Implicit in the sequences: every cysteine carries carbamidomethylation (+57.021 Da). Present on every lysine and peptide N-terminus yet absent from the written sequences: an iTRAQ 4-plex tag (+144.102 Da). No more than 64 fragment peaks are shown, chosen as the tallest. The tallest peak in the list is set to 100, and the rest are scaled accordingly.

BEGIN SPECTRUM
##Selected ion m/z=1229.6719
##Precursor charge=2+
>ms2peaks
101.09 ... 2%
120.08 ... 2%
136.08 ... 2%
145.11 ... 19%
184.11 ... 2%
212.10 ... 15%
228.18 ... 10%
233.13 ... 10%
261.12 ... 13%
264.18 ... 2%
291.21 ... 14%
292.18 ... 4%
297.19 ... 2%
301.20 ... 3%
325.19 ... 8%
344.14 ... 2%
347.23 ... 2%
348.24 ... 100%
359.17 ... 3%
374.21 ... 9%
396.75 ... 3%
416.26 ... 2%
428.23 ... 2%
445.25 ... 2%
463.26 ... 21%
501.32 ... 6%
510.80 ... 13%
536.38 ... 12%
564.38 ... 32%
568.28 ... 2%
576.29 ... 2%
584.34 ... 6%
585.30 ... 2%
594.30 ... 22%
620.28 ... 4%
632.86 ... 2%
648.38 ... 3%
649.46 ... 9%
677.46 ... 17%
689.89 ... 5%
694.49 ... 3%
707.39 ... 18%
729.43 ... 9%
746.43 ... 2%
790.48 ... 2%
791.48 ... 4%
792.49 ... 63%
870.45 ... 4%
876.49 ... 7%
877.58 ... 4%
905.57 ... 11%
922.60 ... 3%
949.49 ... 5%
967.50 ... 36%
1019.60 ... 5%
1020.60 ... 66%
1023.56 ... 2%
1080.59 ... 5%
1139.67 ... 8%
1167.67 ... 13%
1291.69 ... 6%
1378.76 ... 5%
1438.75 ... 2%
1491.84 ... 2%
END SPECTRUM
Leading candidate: FKLDLDFPNLPYLMDGK
Posterior probability: 99%
Runners-up: n/a
Mods: only the fixed ones; Elemental formula: C108[13C]9H180N23[15N]3O29S; Error: -2.1 ppm; Share of listed intensity explained: 88%; Bonds covered: 16 of 16; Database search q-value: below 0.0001; From protein: Glutathione S-transferase Mu 5 (Gstm5, P48774); Location: 54-70; Order not fixed by the main ion series: none
Peak labels: y2 at 348.24, b6 at 1020.60, b4 at 792.49, y7 at 967.50, b2 at 564.38, y4 at 594.30, y3 at 463.26, cleaved tag at 145.11, y5 at 707.39, b3 at 677.46, int. PN at 212.10, y1 at 291.21, int. PY at 261.12, b7 at 1167.67, a2 at 536.38, b5 at 905.57, int. PY-CO at 233.13, int. LPY at 374.21, a3 at 649.46, a7 at 1139.67, int. PNL at 325.19, b12²⁺ at 876.49, y10 at 1291.69, int. KLD at 501.32, y7-H2O at 949.49, b9 at 1378.76, y8 at 1080.59, b9²⁺ at 689.89, int. PYLMD at 620.28, y6 at 870.45, b1 at 292.18, int. FPN at 359.17, b8²⁺ at 632.86, immonium Y at 136.08, immonium F at 120.08, y4-H2O at 576.29, int. DLD at 344.14, y11 at 1438.75, int. PNLPY at 585.30, a1 at 264.18, int. PN-CO at 184.11, y3-H2O at 445.25, b10²⁺ at 746.43, b10 at 1491.84

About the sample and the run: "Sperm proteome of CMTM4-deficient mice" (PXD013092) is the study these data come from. The specimen is from Mus musculus. Sample details: material: sperm; itraq mix: Cmtm4 knockout and wild type. Proteins were subjected to digestion with trypsin. Tandem mass spectra were obtained on Q Exactive.